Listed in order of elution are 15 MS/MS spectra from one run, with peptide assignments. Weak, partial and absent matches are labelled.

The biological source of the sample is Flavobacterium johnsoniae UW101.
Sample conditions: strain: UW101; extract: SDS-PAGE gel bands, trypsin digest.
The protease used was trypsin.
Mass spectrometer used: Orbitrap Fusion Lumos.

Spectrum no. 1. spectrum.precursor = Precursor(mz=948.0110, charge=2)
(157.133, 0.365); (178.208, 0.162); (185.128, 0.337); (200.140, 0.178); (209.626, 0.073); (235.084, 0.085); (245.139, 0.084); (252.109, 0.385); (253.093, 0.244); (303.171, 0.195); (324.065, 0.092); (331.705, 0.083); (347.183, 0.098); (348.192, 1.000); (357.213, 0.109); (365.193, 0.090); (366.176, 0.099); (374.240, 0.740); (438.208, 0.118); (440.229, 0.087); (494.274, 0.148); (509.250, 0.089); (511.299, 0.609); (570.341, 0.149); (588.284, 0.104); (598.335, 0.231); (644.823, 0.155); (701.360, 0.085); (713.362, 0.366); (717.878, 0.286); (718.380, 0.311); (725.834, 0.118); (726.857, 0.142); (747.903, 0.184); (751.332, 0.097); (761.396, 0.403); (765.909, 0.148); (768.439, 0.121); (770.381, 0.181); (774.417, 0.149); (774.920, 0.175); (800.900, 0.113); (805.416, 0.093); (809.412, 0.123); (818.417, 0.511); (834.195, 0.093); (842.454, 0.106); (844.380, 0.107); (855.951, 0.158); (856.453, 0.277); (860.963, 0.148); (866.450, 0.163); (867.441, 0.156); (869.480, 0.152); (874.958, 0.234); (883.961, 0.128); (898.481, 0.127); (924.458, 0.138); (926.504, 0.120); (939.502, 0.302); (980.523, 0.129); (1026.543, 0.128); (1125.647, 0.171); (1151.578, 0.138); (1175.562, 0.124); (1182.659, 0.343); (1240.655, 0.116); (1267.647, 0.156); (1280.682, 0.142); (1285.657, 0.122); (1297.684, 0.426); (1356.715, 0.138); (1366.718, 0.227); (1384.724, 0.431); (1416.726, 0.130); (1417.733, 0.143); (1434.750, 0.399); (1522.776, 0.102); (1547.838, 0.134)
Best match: AIYLHDK(+57.02)QTGTVHNLK 75%
Identified fragments:
157.13 a2
185.13 b2
252.11 int(HN)
253.09 int(HD)
348.19 b3
357.21 y3-NH3
365.19 int(HNL)
366.18 int(LHD)
374.24 y3
438.21 int(HDK(+57.02))
494.27 y4-NH3
511.30 y4
570.34 a5
598.34 b5
713.36 b6
717.88 y12(2+)
718.38 y12(2+) iso1
761.40 b13(2+)
765.91 y13-NH3(2+)
768.44 y7
774.42 y13(2+)
774.92 y13(2+) iso1
809.41 b14-H2O(2+)
818.42 b14(2+)
855.95 y14(2+)
856.45 y14(2+) iso1
866.45 b15-NH3(2+)
869.48 y8
874.96 b15(2+)
898.48 b7
939.50 precursor-NH3(2+)
980.52 y9-NH3
1026.54 b8
1182.66 y10
1267.65 b11-H2O
1285.66 b11
1297.68 y11
1366.72 b12-H2O
1384.72 b12
1416.73 y12-H2O
1417.73 y12-NH3
1434.75 y12
1547.84 y13

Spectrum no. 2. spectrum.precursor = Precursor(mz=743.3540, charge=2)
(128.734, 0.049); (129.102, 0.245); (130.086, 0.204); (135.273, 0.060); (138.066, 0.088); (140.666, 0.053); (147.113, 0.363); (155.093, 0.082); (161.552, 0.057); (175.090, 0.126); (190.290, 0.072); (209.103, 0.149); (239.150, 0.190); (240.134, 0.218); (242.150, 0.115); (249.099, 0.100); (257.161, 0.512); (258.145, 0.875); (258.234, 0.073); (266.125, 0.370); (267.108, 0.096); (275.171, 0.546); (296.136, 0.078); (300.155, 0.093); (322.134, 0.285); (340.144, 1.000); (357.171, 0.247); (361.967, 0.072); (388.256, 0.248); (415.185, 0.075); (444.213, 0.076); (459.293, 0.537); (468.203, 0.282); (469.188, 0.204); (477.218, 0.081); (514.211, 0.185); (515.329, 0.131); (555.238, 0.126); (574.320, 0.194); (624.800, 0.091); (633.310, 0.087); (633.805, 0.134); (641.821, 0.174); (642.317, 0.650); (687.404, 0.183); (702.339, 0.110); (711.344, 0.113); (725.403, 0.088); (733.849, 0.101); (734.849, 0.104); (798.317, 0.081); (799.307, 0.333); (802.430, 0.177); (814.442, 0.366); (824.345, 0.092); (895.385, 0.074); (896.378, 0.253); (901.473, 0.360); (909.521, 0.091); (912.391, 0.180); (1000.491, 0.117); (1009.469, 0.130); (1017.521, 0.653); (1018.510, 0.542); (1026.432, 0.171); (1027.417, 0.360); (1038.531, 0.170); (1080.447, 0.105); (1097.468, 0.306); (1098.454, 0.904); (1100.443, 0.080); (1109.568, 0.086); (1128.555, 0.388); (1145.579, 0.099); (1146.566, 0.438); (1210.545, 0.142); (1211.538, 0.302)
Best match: MAHQSQ(+0.98)DLDAIQK 80%; else MAHQ(+0.98)SQDLDAIQK 15%
Localization is not certain.
Identified fragments (first sequence):
129.10 y1-H2O
130.09 y1-NH3
147.11 y1
175.09 a2
209.10 int(AH)
242.15 int(IQ)
257.16 y2-H2O
258.15 y2-NH3
266.13 int(HQ)
275.17 y2
300.16 int(LDA)
322.13 b3-H2O
340.14 b3
388.26 y3
415.19 int(DLDA)
459.29 y4
468.20 b4
514.21 b9(2+)
555.24 b5
574.32 y5
633.31 y11-H2O(2+)
633.81 y11-NH3(2+)
642.32 y11(2+)
687.40 y6
734.85 precursor-NH3(2+)
799.31 b7
802.43 y7
912.39 b8
1000.49 y9-H2O
1018.51 y9
1027.42 b9
1080.45 b10-H2O
1098.45 b10
1128.56 y10-H2O
1146.57 y10
1211.54 b11

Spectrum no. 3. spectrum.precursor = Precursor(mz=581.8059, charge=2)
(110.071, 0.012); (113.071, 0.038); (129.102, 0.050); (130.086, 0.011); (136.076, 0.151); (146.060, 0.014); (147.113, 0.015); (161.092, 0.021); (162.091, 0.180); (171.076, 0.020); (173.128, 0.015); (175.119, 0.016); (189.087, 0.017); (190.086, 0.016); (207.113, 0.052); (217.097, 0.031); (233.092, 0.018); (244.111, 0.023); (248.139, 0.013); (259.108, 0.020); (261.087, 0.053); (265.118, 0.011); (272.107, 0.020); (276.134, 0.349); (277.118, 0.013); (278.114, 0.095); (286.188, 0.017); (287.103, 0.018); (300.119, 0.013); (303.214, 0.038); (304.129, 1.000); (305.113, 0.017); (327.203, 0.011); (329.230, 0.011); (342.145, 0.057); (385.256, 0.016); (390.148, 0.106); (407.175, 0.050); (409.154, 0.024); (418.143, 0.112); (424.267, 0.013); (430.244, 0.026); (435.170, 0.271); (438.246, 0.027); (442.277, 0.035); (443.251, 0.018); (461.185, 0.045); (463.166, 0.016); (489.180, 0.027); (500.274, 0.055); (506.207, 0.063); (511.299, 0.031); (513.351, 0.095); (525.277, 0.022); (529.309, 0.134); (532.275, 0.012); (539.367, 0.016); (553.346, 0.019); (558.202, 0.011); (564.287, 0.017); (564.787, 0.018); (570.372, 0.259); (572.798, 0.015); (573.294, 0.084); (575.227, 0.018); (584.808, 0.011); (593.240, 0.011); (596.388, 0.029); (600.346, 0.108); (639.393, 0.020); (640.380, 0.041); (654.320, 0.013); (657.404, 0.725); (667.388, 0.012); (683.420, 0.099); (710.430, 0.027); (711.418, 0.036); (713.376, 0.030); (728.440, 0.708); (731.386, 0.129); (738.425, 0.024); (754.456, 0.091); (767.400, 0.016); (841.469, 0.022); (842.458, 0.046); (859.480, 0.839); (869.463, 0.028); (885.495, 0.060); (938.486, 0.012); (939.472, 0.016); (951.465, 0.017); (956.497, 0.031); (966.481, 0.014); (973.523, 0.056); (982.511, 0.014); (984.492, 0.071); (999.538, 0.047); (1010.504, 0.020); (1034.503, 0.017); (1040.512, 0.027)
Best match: (+26.02)-YNMASGPIRK 30%
Identified fragments:
129.10 y1-H2O
130.09 y1-NH3
136.08 imm Y
147.11 y1
162.09 a1
190.09 b1
276.13 a2
286.19 y2-NH3
287.10 b2-NH3
303.21 y2
304.13 b2
407.18 a3
418.14 b3-NH3
424.27 int(GPIR)
430.24 y8(2+)
435.17 b3
489.18 b4-NH3
506.21 b4
513.35 y4
553.35 y5-NH3
570.37 y5
572.80 precursor-H2O(2+)
573.29 precursor-NH3(2+)
575.23 b5-H2O
593.24 b5
639.39 y6-H2O
640.38 y6-NH3
657.40 y6
710.43 y7-H2O
711.42 y7-NH3
728.44 y7
841.47 y8-H2O
842.46 y8-NH3
859.48 y8
956.50 y9-NH3
973.52 y9

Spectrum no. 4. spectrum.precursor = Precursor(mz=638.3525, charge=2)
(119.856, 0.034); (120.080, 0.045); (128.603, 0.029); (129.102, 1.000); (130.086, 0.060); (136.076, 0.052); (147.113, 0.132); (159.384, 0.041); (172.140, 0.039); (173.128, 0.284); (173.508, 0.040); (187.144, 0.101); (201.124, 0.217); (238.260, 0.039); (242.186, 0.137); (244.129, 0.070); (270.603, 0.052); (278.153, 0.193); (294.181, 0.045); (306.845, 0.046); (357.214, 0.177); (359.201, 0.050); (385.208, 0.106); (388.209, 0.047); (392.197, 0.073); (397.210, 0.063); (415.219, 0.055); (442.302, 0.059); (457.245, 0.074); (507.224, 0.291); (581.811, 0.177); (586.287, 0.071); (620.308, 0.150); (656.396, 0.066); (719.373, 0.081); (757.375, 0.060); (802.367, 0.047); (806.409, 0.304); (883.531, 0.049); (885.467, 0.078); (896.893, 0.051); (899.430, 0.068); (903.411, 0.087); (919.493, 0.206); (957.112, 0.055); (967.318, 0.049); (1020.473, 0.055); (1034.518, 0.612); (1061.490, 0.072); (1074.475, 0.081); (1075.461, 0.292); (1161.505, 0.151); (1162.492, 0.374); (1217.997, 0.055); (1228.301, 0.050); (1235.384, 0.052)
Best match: IKDISVIN(+0.98)NMK 70%; else IKDISVINN(+0.98)MK 25%
Localization is not certain.
Identified fragments (first sequence):
129.10 y1-H2O
130.09 y1-NH3
147.11 y1
242.19 b2
278.15 y2
357.21 b3
392.20 y3
415.22 int(DISV)
507.22 y4
581.81 y10(2+)
620.31 y5
656.40 b6
719.37 y6
806.41 y7
919.49 y8
1034.52 y9

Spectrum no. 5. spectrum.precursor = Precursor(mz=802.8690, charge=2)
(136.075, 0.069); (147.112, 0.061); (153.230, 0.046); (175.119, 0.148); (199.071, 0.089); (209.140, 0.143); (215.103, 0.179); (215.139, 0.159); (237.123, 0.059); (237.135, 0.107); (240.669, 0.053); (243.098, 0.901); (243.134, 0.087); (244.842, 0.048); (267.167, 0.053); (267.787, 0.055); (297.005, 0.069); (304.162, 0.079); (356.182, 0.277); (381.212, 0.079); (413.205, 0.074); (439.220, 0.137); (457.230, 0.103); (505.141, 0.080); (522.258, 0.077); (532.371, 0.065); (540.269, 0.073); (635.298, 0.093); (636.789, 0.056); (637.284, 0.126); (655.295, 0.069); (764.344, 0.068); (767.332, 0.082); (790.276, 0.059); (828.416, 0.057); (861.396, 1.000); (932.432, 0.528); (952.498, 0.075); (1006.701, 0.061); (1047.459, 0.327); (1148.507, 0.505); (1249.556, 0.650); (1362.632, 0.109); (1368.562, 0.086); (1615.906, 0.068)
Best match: (+26.02)-TDITTDAPETTEER 85%
Modified residues: an acetaldehyde adduct on the N-terminus
Precursor mass error: +1.3 ppm
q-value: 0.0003
Identified fragments:
175.12 y1
215.10 a2
215.14 int(IT)
243.10 b2
304.16 y2
356.18 b3
439.22 b4-H2O
457.23 b4
540.27 b5-H2O
635.30 y5
655.30 b6-H2O
764.34 y6
861.40 y7
932.43 y8
1047.46 y9
1148.51 y10
1249.56 y11
1362.63 y12

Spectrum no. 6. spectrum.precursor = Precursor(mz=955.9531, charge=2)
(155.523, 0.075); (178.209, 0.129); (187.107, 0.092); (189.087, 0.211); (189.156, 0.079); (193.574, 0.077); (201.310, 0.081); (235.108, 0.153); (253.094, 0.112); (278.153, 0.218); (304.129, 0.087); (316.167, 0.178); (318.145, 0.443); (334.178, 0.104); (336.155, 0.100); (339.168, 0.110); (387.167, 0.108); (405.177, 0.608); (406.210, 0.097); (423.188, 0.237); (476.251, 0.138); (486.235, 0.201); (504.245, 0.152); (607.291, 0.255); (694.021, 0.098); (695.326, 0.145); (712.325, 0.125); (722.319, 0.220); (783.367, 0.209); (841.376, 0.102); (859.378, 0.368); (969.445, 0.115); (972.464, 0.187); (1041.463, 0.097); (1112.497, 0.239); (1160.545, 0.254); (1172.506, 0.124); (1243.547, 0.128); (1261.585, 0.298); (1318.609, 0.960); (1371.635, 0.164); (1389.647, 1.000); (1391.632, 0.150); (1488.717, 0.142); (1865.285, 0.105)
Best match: not identified

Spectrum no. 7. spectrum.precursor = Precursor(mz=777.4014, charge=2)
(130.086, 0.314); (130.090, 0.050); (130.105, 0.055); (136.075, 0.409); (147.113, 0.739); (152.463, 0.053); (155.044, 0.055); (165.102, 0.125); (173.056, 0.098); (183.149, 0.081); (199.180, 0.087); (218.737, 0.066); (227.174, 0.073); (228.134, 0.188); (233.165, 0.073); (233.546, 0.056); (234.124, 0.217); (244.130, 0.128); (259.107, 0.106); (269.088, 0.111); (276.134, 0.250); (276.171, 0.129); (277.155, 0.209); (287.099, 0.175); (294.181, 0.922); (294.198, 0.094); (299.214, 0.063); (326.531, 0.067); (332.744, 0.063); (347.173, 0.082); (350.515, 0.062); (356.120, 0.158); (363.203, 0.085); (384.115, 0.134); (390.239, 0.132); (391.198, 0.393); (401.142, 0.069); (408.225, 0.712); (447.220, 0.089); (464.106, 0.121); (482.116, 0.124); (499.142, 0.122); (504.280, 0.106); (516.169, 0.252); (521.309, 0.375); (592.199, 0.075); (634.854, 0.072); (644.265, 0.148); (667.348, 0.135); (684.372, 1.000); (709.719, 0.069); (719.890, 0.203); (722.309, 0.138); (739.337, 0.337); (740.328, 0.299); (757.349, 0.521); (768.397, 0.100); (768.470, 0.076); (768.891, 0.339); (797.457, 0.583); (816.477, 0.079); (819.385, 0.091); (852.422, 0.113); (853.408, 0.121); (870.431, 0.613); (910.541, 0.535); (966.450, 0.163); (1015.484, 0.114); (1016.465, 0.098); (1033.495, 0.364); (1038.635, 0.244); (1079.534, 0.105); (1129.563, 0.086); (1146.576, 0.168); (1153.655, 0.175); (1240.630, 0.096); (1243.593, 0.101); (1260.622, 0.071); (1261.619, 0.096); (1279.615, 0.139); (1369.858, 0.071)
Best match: N(+0.98)GNNDKLIYLNFK 99%
Modified residues: deamidation on N1
Precursor mass error: -0.2 ppm
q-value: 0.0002
Identified fragments:
130.09 y1-NH3
136.08 imm Y
147.11 y1
155.04 b2-H2O
173.06 b2
199.18 int(LI-CO)
227.17 int(LI)
228.13 int(LN)
244.13 int(DK)
259.11 a3
269.09 b3-H2O
276.17 y2-H2O
277.16 y2-NH3
287.10 b3
294.18 y2
384.12 b4-NH3
390.24 int(LIY)
391.20 y3-NH3
401.14 b4
408.23 y3
499.14 b5-NH3
504.28 y4-NH3
516.17 b5
521.31 y4
644.27 b6
667.35 y5-NH3
684.37 y5
719.89 y12(2+)
739.34 b7-H2O
740.33 b7-NH3
757.35 b7
768.40 precursor-H2O(2+)
768.89 precursor-NH3(2+)
797.46 y6
852.42 b8-H2O
853.41 b8-NH3
870.43 b8
910.54 y7
1015.48 b9-H2O
1016.47 b9-NH3
1033.50 b9
1038.64 y8
1129.56 b10-NH3
1146.58 b10
1153.66 y9
1243.59 b11-NH3
1260.62 b11
1261.62 b11 iso1

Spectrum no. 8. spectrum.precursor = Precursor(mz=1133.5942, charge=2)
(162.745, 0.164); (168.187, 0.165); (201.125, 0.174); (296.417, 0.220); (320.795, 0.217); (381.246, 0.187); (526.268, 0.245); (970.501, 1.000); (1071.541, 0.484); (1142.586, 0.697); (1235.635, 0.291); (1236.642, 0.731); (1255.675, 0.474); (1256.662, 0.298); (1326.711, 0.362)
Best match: IIASQNANQALATP(+15.99)ALFSYTR 35%
Identified fragments:
526.27 y4
970.50 y8
1071.54 y9
1142.59 y10
1255.68 y11
1326.71 y12

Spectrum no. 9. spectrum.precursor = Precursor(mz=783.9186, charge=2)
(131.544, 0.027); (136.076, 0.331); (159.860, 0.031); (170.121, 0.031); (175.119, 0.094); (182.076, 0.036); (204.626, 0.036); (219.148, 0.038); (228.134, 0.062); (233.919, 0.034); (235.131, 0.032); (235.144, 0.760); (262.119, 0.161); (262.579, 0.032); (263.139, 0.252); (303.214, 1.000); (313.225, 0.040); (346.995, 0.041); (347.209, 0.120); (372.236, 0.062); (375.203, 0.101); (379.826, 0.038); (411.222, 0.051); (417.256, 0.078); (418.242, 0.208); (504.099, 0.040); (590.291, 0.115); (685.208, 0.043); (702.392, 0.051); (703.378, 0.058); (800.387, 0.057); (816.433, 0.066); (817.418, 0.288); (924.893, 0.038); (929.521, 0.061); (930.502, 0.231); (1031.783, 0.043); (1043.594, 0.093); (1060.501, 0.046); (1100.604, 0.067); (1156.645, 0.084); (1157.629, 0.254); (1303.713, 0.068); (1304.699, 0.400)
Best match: YVFGGLINLGDN(+0.98)KR 99%
Modified residues: deamidation on N12
Precursor mass error: +1.6 ppm
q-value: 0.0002
Identified fragments:
136.08 imm Y
175.12 y1
228.13 int(IN)
235.14 a2
262.12 int(FGG)
263.14 b2
303.21 y2
375.20 int(FGGL)
418.24 y3
590.29 y5
702.39 y13(2+)
703.38 y6
800.39 y7-NH3
817.42 y7
930.50 y8
1043.59 y9
1100.60 y10
1157.63 y11
1304.70 y12

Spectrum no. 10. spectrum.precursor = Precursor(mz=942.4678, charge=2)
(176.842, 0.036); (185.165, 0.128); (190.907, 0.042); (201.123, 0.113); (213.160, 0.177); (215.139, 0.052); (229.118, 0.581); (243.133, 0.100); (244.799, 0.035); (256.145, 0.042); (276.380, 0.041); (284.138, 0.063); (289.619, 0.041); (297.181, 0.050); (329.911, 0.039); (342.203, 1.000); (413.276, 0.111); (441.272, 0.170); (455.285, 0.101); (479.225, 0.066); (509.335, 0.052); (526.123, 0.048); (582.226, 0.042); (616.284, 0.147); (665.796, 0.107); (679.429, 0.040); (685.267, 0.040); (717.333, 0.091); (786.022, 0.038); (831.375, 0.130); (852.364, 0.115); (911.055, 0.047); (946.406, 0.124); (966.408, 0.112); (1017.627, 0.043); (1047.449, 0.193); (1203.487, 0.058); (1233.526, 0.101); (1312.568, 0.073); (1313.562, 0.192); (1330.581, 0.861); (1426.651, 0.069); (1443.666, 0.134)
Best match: VELVLPWTDNTHNW(+31.99)K 45%; else VEIVLPWTDNTHNW(+31.99)K 45%
The I/L forms fit the peaks equally well.
Identified fragments (first sequence):
185.17 int(LV-CO)
201.12 a2
213.16 int(LV)
215.14 int(EL-CO)
229.12 b2
243.13 int(EL)
256.15 int(PW-CO)
284.14 int(PW)
342.20 b3
413.28 a4
441.27 b4
455.29 int(ELVL)
479.23 y3
616.28 y4
665.80 y10(2+)
717.33 y5
831.38 y6
946.41 y7
1047.45 y8
1233.53 y9
1312.57 y10-H2O
1313.56 y10-NH3
1330.58 y10
1426.65 y11-NH3
1443.67 y11

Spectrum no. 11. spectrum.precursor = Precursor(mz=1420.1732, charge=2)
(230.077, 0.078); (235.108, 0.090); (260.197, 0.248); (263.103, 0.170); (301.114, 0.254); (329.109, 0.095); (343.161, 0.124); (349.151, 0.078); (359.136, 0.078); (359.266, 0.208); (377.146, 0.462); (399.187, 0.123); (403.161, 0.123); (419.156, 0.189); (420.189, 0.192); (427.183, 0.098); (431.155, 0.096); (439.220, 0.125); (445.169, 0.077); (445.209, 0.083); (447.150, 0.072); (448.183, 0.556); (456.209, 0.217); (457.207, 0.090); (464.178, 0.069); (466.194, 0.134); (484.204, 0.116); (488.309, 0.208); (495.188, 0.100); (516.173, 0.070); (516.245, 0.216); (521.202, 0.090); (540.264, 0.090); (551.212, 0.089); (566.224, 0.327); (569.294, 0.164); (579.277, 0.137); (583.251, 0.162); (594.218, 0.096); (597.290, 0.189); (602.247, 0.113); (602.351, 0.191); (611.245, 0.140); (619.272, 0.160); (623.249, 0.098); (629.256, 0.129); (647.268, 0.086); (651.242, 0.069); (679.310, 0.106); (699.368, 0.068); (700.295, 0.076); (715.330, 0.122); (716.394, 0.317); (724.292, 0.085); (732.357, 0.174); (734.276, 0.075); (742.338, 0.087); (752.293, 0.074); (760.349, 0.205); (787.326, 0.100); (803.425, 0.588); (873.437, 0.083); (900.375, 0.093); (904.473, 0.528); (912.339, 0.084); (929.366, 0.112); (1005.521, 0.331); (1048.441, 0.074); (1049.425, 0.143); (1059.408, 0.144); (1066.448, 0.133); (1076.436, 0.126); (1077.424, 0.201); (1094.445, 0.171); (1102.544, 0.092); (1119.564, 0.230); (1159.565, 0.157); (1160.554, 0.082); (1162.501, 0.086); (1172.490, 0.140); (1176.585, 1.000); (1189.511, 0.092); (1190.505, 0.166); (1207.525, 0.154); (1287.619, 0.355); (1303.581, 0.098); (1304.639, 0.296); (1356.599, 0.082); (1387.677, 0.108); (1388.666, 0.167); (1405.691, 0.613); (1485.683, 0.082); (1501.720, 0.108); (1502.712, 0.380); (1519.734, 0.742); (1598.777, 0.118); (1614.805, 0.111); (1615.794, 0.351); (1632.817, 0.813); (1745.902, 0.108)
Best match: no confident match

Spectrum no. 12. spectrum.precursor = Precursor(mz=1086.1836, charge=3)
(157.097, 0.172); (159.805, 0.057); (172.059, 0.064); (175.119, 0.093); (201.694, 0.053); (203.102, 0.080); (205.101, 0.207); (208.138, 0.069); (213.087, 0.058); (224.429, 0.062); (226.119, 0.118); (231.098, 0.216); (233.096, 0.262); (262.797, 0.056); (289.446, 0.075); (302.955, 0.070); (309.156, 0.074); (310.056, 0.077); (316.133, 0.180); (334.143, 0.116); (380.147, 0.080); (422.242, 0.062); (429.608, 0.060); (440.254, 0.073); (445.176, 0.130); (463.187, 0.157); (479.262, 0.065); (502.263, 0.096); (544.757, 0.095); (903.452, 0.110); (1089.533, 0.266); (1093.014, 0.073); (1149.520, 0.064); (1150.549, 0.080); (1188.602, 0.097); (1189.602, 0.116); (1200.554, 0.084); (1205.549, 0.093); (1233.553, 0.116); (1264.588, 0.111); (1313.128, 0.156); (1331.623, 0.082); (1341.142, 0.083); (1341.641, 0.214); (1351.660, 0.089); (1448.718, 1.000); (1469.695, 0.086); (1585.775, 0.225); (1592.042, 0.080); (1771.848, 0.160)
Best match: TMTEIGPGATIYSYGEHPYVWN(-17.03)GTASTLTR 35%
Identified fragments:
175.12 y1
203.10 int(TE-CO)
205.10 a2
213.09 int(TE-H2O)
226.12 int(PGA)
231.10 int(TE)
233.10 b2
316.13 b3-H2O
334.14 b3
440.25 int(PGATI)
445.18 b4-H2O
463.19 b4
903.45 y9
1089.53 y10
1093.01 y19(2+)
1188.60 y11
1189.60 y11 iso1
1341.14 y25(2+)
1341.64 y25(2+) iso1
1351.66 y12
1448.72 y13
1585.78 y14
1771.85 y16

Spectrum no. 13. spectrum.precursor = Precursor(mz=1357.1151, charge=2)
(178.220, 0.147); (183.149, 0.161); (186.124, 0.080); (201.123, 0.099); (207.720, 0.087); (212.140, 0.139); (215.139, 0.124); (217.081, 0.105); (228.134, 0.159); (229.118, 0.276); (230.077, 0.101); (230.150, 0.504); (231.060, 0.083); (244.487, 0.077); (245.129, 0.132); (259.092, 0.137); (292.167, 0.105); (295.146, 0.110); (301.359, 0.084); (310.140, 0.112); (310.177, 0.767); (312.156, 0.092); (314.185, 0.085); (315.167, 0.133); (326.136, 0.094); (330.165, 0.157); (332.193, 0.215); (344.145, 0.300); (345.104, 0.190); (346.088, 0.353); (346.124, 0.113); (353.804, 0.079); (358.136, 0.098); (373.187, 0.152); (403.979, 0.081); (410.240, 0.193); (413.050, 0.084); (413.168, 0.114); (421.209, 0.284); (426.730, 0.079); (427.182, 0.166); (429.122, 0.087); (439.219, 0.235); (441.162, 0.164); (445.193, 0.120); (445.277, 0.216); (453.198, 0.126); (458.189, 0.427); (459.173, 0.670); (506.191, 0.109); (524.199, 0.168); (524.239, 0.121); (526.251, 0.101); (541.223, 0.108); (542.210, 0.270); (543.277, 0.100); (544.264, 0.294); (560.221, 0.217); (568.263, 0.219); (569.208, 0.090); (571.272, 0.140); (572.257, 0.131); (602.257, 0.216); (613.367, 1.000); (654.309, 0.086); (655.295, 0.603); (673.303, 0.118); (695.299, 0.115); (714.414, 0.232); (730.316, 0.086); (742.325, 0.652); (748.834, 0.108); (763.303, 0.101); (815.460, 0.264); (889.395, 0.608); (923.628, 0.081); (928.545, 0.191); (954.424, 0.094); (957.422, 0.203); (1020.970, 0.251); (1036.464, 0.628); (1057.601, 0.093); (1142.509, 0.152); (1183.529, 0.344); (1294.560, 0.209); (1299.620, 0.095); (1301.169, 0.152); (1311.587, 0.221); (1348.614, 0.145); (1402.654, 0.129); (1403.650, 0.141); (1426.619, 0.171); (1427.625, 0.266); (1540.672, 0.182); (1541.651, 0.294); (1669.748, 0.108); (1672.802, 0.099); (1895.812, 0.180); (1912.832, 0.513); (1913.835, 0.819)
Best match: LN(+0.98)DDLTKPFQNDQFFFSSEEYK 95%
Modified residues: deamidation on N2
Precursor mass error: -2.8 ppm
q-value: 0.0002
Identified fragments:
201.12 a2
229.12 b2
292.17 y2-H2O
310.18 y2
312.16 int(DLT-H2O)
326.14 b3-H2O
330.17 int(DLT)
344.15 b3
346.09 int(N(+0.98)DD)
346.12 int(SEE)
358.14 int(QND)
373.19 int(PFQ)
421.21 y3-H2O
439.22 y3
441.16 b4-H2O
445.19 int(DDLT)
459.17 b4
544.26 a5
568.26 y4
572.26 b5
602.26 int(PFQND)
655.30 y5
673.30 b6
730.32 int(PFQNDQ)
742.33 y6
889.40 y7
1020.97 y16(2+)
1036.46 y8
1183.53 y9
1294.56 y10-NH3
1311.59 y10
1348.61 precursor-NH3(2+)
1402.65 b12
1403.65 b12 iso1
1426.62 y11
1427.63 y11 iso1
1540.67 y12
1895.81 y15-NH3
1912.83 y15
1913.84 y15 iso1

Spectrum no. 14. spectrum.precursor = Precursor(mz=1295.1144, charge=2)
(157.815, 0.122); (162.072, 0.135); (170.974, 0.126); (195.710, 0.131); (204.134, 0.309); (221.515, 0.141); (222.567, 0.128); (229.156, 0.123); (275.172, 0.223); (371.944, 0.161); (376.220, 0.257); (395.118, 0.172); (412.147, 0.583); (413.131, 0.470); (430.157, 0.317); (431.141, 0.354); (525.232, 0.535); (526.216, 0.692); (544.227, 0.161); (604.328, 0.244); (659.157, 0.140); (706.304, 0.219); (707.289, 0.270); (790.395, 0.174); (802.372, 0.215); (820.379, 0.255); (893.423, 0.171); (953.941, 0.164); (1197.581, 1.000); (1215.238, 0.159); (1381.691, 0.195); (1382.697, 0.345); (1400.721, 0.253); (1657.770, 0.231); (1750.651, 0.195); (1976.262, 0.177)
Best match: no peptide assigned

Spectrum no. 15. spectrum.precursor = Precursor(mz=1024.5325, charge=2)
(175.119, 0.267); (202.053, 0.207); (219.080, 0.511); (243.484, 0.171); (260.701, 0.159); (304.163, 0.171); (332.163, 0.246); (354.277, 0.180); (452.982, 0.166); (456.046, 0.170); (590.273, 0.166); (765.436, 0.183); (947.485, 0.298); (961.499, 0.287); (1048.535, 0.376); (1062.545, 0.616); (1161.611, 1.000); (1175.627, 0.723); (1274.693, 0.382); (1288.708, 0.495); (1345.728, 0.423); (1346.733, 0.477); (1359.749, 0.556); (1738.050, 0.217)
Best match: AM(+15.99)LEDIAILTGGTVISE(+14.02)ER 55%; else AM(+15.99)LE(+14.02)DIAILTGGTVISEER 15%; else AM(+15.99)LEDIAILTGGTVISEE(+14.02)R 5%
Localization is not certain.
Identified fragments (first sequence):
175.12 y1
219.08 b2
304.16 y2
332.16 b3
961.50 y9
1062.55 y10
1175.63 y11
1288.71 y12
1359.75 y13